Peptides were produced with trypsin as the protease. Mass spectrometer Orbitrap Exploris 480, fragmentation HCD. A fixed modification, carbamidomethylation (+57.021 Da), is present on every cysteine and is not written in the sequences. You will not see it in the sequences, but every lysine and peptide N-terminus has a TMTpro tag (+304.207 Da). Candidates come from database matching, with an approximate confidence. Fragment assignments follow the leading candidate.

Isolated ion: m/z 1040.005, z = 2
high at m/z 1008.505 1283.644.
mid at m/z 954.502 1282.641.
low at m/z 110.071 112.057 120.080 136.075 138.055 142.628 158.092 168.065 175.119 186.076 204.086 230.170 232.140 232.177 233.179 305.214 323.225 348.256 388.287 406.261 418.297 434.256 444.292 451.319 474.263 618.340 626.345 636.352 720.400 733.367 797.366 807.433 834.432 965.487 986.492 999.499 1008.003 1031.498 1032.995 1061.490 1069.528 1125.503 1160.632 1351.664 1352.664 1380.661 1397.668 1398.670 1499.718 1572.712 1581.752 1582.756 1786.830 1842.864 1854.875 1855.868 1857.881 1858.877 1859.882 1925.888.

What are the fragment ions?
1282.641 (y12); 954.502 (y8); 733.367 (b4-CH4SO); 434.256 (b1); 175.119 (y1); 1008.003 (p-CH4SO^2); 305.214 (cleaved tag); 120.080 (imm. F); 797.366 (b4); 406.261 (a1); 1397.668 (y13); 444.292 (y4); 232.140 (y2); 807.433 (y7); 618.340 (b3-CH4SO); 720.400 (y6); 1031.498 (p-NH3^2); 1581.752 (y15-CH4SO); 1069.528 (y9); 1125.503 (b8); 158.092 (y1-NH3)

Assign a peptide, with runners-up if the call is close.
  EM(+15.99)TDGGVDFSFEVIGR (prob. 99%)

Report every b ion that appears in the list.
b1, b4 and b8.

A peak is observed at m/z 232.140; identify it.
At m/z 232.140 the ion is y2, which denotes the last 2 residues (GR), charge 1+.

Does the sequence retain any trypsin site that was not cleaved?
None present.

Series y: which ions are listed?
y1, y2, y4, y6, y7, y8, y9, y12 and y13.